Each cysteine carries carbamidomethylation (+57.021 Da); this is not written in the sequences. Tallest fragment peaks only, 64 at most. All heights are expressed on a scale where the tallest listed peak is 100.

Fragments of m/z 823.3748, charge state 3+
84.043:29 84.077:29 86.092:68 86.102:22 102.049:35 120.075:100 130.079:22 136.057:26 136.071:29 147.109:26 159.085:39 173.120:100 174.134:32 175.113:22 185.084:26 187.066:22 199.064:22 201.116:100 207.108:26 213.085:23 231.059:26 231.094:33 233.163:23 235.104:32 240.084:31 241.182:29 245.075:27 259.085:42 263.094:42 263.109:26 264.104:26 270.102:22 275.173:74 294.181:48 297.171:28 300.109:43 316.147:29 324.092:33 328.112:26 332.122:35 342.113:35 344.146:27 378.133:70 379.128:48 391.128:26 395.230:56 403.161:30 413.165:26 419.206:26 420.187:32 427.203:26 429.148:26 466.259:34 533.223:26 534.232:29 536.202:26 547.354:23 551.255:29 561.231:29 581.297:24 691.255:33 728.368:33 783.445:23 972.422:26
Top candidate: QQYCETLEELTTEDFDATFK
Confidence: 90%
Could also be: nothing close
Calculated monoisotopic mass: 2467.0737 Da
Explained intensity: 15%
Backbone bonds with an ion: 7 of 19
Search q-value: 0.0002
Neutral mass: 2467.103 Da
Residues the ladder does not order: Q1-Y3, C4-T12, E13-D14, F19-K20
Interpreted peaks: immonium E-H2O = 84.043, y2 = 294.181, y3 = 395.230, b3-NH3 = 403.161, b3 = 420.187, y4 = 466.259, y5 = 581.297, b5-H2O = 691.255, y6 = 728.368, y8 = 972.422

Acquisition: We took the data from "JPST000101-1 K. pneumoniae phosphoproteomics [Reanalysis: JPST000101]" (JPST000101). The sample was sourced from Klebsiella pneumoniae. Conditions of this sample: extract: phosphopeptide enrichment. The peptides result from digestion with trypsin. For these measurements the instrument was TripleTOF 5600.